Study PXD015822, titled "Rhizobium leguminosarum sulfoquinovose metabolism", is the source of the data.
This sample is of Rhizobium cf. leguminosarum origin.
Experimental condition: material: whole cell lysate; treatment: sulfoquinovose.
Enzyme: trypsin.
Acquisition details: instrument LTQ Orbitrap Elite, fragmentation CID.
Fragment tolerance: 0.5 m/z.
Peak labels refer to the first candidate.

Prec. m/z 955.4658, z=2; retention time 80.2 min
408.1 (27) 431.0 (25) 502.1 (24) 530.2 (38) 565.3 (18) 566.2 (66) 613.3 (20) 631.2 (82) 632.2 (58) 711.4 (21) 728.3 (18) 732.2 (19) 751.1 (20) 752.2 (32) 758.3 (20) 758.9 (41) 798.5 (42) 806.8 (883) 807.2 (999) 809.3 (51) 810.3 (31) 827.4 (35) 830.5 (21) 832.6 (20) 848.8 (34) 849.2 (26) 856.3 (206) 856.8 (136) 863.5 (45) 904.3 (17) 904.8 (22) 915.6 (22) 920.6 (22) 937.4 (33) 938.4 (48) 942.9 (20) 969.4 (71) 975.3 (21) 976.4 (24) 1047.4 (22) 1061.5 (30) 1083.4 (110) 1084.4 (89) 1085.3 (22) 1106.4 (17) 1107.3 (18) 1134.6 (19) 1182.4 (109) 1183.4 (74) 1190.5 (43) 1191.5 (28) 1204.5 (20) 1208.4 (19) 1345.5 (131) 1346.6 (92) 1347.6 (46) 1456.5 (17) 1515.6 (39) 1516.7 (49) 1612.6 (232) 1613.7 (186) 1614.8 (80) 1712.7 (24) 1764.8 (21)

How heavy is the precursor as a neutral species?
With 1.00728 as the proton mass, (m/z − 1.00728) × 2 = 1908.917 Da.

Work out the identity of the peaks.
- 408.1: y4
- 566.2: y6 +GT
- 752.2: y7 +W
- 969.4: y9 +C[Carbamidomethyl]G
- 1083.4: y10 +N
- 1182.4: y11 +V
- 1345.5: y12 +Y
- 1515.6: y14 +GL
- 758.3: y14²⁺
- 1612.6: y15 +P
- 807.2: y15²⁺
- 856.3: y16²⁺ +V
- 904.8: y17²⁺ +P
- 565.3: b6
- 728.3: b7 +Y
- 827.4: b8 +V
- 1084.4: y10 iso1
- 1183.4: y11 iso1
- 1346.6: y12 iso1
- 1613.7: y15 iso1

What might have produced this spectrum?
TPVPGLYVNC[Carbamidomethyl]GWGTGGFK (confident)

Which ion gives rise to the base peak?
It is y15²⁺ at m/z 807.2: the last 15 residues (PGLYVNCGWGTGGFK), charge 2+.

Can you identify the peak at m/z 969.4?
m/z 969.4 = y9; the last 9 residues (CGWGTGGFK), charge 1+.

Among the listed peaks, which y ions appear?
y4, y6, y7, y9, y10, y11, y12, y14, y15, y16 and y17.

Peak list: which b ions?
b6, b7 and b8.